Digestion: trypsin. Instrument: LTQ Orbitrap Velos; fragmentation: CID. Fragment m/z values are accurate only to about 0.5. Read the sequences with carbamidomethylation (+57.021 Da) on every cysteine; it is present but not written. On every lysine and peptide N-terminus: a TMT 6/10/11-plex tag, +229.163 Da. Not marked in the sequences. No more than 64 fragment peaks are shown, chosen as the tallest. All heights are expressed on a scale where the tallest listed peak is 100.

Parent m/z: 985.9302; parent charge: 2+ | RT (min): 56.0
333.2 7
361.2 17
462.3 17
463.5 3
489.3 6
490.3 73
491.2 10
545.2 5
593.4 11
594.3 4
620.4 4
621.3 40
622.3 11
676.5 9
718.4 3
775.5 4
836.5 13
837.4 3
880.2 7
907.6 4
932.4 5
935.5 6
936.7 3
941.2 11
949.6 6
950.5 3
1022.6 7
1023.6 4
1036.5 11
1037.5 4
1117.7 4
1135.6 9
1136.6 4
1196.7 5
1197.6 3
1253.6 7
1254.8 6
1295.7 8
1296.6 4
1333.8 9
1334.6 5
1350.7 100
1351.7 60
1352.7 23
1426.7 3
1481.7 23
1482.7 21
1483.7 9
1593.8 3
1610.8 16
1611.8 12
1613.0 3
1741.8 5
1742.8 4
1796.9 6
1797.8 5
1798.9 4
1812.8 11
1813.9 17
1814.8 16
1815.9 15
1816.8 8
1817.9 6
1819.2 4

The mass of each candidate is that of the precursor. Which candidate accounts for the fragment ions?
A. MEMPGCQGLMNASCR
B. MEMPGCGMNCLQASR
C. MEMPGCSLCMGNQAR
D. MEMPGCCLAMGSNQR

MEMPGCSLCMGNQAR, candidate C.

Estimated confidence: very high
Annotation: y12 1350.7, b2 490.3, y12 isotope 1351.7, b3 621.3, y13 1481.7, y13 isotope 1482.7, b1 361.2, a2 462.3, y14 1610.8, y7 836.5, y14 isotope 1611.8, y9 1036.5, a3 593.4, b3 isotope 622.3, b2 isotope 491.2, b8 1135.6, y6 676.5, b11 1483.7, b9 1295.7, b7 1022.6, y11 1253.6, a1 333.2, b14 1796.9, b6 935.5, y8 949.6, y11 isotope 1254.8, y5 545.2, y10 1196.7, b14 isotope 1797.8, y8-NH3 932.4, b9 isotope 1296.6, b7 isotope 1023.6, b5 775.5, y9 isotope 1037.5, b8 isotope 1136.6, a6 907.6, b8-H2O 1117.7, y7 isotope 837.4, y14-NH3 1593.8, b10 1426.7, y10 isotope 1197.6, b4 718.4, b6 isotope 936.7, y8 isotope 950.5